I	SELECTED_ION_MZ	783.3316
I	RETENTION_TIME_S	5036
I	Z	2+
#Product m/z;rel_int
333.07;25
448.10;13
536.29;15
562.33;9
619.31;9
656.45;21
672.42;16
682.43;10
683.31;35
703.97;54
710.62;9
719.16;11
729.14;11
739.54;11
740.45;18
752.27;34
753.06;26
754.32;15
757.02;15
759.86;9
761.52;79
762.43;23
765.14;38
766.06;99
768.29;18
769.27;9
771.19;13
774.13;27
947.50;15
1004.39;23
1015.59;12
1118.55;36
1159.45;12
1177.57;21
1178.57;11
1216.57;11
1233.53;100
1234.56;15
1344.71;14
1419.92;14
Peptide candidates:
#1 [Carbamidomethyl]-FQDNGYTFEEMK [moderate]
Neutral mass: 1564.649 Da
Ions assigned:
m/z 536.29: y4
m/z 683.31: y5
m/z 947.50: y7
m/z 1004.39: y8
m/z 1118.55: y9
m/z 1233.53: y10
m/z 333.07: b2
m/z 448.10: b3
m/z 562.33: b4
m/z 619.31: b5
m/z 1159.45: b9
m/z 1216.57: y10-NH3
m/z 672.42: y11-H2O^2+
m/z 754.32: a6
m/z 1234.56: y10 isotope

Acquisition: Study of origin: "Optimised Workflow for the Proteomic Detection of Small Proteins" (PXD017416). Derived from Bacillus subtilis subsp. subtilis str. 168. The sample: strain: 168 trp+; material: cells; extract: Lys-C digest; method: LTQ Orbitrap Elite, CID. Fragmented using CID. Fragments were measured at unit resolution, so match them within 0.5 m/z.